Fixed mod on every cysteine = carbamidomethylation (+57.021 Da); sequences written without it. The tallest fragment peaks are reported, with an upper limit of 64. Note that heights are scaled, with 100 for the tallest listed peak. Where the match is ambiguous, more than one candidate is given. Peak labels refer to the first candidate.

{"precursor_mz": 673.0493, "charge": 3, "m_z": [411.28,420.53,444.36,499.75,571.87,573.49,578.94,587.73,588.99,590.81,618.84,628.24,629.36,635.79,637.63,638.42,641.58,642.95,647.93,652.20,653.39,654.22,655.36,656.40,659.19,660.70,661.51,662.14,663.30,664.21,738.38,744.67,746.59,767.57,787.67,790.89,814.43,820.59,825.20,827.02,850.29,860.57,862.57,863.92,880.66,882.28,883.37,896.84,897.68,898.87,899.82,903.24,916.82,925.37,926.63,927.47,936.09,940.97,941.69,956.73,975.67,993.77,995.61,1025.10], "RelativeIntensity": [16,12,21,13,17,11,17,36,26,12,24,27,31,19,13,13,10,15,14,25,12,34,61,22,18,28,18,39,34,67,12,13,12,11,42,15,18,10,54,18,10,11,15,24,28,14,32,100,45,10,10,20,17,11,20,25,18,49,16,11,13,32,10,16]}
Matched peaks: y(4) = 444.36; y(5) = 573.49; y(8) = 896.84; y(16)(2+) = 883.37; y(17)(2+) = 940.97; b(8) = 880.66; b(9) = 993.77; b(14)(2+) = 787.67; b(8)-18 = 862.57; y(8) M+1 = 897.68
Best hit: HDLDAQEALKPLIEIALK
Match confidence: fairly confident, 90%
Bond coverage: 7 of 17
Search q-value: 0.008
Protein match: phosphoglucomutase (alpha-D-glucose-1,6-bisphosphate-dependent) (SELMODRAFT_81154, D8R0Q3)
Location: 533-550
Protein's organism: Selaginella moellendorffii

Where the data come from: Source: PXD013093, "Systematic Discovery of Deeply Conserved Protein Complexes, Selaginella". The specimen is from Selaginella moellendorffii. Conditions of this sample: run type: fraction series; material: green tissue; extract: native protein extract, size exclusion chromatography; fraction: SEC fraction 33. Digest: trypsin. Data acquired on Orbitrap Fusion Lumos. Fragment masses are of low resolution, good to about 0.5 m/z.